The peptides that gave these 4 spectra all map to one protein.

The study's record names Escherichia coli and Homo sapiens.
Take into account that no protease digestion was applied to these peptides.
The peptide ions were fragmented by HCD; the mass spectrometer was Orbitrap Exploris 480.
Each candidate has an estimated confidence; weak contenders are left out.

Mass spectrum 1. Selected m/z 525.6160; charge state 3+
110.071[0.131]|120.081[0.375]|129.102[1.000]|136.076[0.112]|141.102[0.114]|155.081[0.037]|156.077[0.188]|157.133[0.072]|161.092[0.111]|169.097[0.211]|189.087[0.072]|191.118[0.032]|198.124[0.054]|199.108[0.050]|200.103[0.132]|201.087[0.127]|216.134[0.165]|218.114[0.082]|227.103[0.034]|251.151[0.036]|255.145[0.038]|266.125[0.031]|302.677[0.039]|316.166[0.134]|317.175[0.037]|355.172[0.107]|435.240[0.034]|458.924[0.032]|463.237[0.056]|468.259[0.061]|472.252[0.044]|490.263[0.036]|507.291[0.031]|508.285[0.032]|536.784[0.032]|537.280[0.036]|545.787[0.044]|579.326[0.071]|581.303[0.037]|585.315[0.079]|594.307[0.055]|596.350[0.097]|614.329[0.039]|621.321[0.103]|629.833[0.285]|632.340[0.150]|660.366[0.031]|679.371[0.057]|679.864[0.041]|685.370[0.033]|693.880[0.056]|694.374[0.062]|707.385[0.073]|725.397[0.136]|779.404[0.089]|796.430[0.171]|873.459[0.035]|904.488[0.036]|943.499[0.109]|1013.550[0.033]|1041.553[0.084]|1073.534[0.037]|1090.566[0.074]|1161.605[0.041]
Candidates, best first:
1. TSKPAFFAEKLHQA, confident, 99%
Peak identities: [(218.11, "y2"), (355.17, "y3"), (468.26, "y4"), (596.35, "y5"), (725.40, "y6"), (796.43, "y7"), (943.50, "y8"), (472.25, "y8 2+"), (1090.57, "y9"), (545.79, "y9 2+"), (1161.61, "y10"), (581.30, "y10 2+"), (629.83, "y11 2+"), (693.88, "y12 2+"), (189.09, "b2"), (632.34, "b6"), (779.40, "b7"), (679.37, "b12 2+"), (200.10, "y2-H2O"), (201.09, "y2-NH3"), (579.33, "y5-NH3"), (707.39, "y6-H2O"), (1073.53, "y9-NH3"), (536.78, "y9-H2O 2+"), (537.28, "y9-NH3 2+"), (621.32, "y11-NH3 2+"), (685.37, "y12-NH3 2+"), (199.11, "b4-NH3 2+"), (614.33, "b6-H2O"), (161.09, "a2"), (141.10, "int. PA-CO"), (169.10, "int. PA"), (198.12, "int. SK-H2O"), (216.13, "int. SK"), (251.15, "int. LH"), (266.13, "int. HQ"), (316.17, "int. PAF"), (463.24, "int. PAFF"), (508.29, "int. EKLH"), (110.07, "imm H"), (120.08, "imm F")]

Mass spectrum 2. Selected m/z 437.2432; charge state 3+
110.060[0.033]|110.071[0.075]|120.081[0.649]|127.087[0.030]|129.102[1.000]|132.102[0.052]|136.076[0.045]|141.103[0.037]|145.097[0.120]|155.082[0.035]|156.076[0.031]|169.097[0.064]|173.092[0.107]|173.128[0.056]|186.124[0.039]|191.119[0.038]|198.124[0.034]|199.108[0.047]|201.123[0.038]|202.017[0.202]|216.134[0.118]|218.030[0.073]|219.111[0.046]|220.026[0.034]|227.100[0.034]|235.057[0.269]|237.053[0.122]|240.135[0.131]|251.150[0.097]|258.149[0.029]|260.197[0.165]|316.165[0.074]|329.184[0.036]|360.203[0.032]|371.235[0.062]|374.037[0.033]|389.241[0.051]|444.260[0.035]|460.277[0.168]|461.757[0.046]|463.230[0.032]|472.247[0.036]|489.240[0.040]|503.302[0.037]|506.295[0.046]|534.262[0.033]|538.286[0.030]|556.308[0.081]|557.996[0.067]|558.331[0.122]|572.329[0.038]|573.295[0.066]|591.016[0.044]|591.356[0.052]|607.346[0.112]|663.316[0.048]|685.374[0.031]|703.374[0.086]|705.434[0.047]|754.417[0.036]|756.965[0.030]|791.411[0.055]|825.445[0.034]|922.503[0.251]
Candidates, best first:
1. ATSKPAFFAEKL, confident, 99%
Peak identities: [(132.10, "y1"), (260.20, "y2"), (389.24, "y3"), (460.28, "y4"), (607.35, "y5"), (754.42, "y6"), (825.45, "y7"), (922.50, "y8"), (461.76, "y8 2+"), (173.09, "b2"), (556.31, "b6"), (703.37, "b7"), (155.08, "b2-H2O"), (685.37, "b7-H2O"), (145.10, "a2"), (316.17, "int. PAF"), (329.18, "int. AEK"), (444.26, "int. KPAF"), (663.32, "int. PAFFAE"), (120.08, "imm F")]

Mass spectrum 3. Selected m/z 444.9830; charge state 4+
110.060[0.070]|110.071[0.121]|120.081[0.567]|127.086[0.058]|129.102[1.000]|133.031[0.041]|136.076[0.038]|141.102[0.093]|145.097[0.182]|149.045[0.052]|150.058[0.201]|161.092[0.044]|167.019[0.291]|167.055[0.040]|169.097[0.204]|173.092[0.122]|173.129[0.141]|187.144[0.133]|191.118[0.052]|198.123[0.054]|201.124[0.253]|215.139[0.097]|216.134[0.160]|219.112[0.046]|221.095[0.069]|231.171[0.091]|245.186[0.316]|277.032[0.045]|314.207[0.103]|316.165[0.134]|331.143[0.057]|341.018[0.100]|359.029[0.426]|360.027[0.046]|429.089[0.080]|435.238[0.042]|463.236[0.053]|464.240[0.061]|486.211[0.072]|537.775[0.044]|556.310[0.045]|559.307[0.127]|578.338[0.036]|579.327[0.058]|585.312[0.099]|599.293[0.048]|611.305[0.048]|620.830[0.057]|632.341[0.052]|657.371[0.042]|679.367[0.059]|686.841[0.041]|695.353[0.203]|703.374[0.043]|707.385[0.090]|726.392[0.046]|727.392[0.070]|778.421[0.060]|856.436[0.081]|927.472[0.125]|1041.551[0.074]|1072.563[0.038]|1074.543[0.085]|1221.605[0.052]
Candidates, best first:
1. ATSKPAFFAEKLHQAM, confident, 99%
Peak identities: [(150.06, "y1"), (221.10, "y2"), (486.21, "y4"), (599.29, "y5"), (727.39, "y6"), (856.44, "y7"), (927.47, "y8"), (464.24, "y8 2+"), (1074.54, "y9"), (537.78, "y9 2+"), (1221.61, "y10"), (611.31, "y10 2+"), (695.35, "y12 2+"), (173.09, "b2"), (556.31, "b6"), (703.37, "b7"), (331.14, "y3-H2O"), (686.84, "y12-NH3 2+"), (145.10, "a2"), (316.17, "int. PAF"), (463.24, "int. PAFF"), (110.07, "imm H"), (120.08, "imm F")]

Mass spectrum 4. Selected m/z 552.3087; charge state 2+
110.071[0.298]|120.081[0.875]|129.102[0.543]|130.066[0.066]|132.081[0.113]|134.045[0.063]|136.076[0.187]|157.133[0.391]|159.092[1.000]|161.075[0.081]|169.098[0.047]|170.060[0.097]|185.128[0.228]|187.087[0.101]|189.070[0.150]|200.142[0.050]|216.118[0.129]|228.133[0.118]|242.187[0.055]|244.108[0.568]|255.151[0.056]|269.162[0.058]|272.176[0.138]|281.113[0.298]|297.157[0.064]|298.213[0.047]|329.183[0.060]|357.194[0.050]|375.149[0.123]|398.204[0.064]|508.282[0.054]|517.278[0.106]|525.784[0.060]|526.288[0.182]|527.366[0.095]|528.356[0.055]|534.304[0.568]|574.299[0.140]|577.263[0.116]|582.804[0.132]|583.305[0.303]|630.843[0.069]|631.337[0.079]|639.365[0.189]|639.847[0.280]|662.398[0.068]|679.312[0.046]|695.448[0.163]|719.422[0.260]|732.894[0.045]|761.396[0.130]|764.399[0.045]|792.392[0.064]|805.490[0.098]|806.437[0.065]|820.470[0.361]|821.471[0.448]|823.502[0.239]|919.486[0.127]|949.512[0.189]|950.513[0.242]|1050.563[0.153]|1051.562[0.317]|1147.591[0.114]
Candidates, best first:
1. ALLKTPAQFD, confident, 99%
Peak identities: [(134.05, "y1"), (281.11, "y2"), (577.26, "y5"), (919.49, "y8"), (185.13, "b2"), (298.21, "b3"), (695.45, "b7"), (823.50, "b8"), (508.28, "y9-NH3 2+"), (805.49, "b8-H2O"), (157.13, "a2"), (297.16, "int. PAQ"), (398.20, "int. TPAQ"), (120.08, "imm F")]

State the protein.
Annexin A1 (ANXA1, P04083, Homo sapiens).

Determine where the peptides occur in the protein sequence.
ALLKTPAQFD (110-119), ATSKPAFFAEKL (271-282), ATSKPAFFAEKLHQAM (271-286), TSKPAFFAEKLHQA (272-285).

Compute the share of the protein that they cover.
The peptides cover 26 of the 346 residues, i.e. 8%.